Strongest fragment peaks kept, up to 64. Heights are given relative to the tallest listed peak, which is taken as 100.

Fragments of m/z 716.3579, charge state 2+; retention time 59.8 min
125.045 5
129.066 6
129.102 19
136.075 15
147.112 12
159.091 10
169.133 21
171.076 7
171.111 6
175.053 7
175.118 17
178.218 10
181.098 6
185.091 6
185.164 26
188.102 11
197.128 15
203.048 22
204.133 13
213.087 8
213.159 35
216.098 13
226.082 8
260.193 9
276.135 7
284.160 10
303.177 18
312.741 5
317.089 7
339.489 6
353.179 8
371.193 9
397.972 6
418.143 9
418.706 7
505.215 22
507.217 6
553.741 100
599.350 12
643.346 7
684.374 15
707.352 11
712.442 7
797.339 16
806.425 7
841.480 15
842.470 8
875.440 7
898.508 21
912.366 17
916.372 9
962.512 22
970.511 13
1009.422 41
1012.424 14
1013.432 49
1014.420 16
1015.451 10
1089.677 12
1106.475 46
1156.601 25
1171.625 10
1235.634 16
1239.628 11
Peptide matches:
#1 VLLPPDYSEDGAR (confidence 99%)
Formula: C63H98N16O22
Explained intensity: 38%
Cleavages seen: 7 of 12
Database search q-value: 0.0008
Taxon: Homo sapiens
Neutral mass: 1430.701 Da
Residues whose order the peaks leave open: V1-L2, Y7-D10, G11-A12
Fragment matches:
125.045 5 ?
129.066 6 ?
129.102 19 ?
136.075 15 immonium Y
147.112 12 ?
159.091 10 ?
169.133 21 ?
171.076 7 ?
171.111 6 ?
175.053 7 ?
175.118 17 y1
178.218 10 ?
181.098 6 ?
185.091 6 ?
185.164 26 a2
188.102 11 ?
197.128 15 ?
203.048 22 ?
204.133 13 ?
213.087 8 ?
213.159 35 b2
216.098 13 ?
226.082 8 ?
260.193 9 ?
276.135 7 ?
284.160 10 ?
303.177 18 y3
312.741 5 ?
317.089 7 ?
339.489 6 ?
353.179 8 ?
371.193 9 ?
397.972 6 ?
418.143 9 ?
418.706 7 ?
505.215 22 y9++
507.217 6 ?
553.741 100 y10++
599.350 12 ?
643.346 7 ?
684.374 15 ?
707.352 11 prec-H2O++
712.442 7 ?
797.339 16 y7
806.425 7 ?
841.480 15 ?
842.470 8 ?
875.440 7 ?
898.508 21 ?
912.366 17 y8
916.372 9 ?
962.512 22 ?
970.511 13 ?
1009.422 41 y9
1012.424 14 ?
1013.432 49 ?
1014.420 16 ?
1015.451 10 ?
1089.677 12 ?
1106.475 46 y10
1156.601 25 ?
1171.625 10 ?
1235.634 16 ?
1239.628 11 ?

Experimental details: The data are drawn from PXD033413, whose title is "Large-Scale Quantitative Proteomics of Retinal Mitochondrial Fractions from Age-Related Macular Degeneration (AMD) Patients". The sample comes from Homo sapiens. The sample: material: retinal pigment epithelium, organelle-enriched fraction; clinical group: early AMD (Minnesota Grading System stage 2). Proteins were digested with trypsin. Recorded on Orbitrap Fusion Lumos.